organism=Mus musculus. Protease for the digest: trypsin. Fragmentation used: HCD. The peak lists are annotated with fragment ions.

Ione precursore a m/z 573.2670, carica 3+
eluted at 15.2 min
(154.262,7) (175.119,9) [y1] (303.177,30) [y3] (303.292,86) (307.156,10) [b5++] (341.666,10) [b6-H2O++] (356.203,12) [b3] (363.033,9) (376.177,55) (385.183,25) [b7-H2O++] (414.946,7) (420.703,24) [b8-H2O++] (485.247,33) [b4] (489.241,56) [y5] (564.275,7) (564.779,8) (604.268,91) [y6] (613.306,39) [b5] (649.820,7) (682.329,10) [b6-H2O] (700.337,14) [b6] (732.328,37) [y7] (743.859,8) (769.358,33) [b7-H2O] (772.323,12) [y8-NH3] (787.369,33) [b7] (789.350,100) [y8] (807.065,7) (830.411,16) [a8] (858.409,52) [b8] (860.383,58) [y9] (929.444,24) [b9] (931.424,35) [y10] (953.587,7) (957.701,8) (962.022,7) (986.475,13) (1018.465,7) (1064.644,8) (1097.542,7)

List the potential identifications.
RQAEQSSAAGQDGEAGR (prob. 0.99)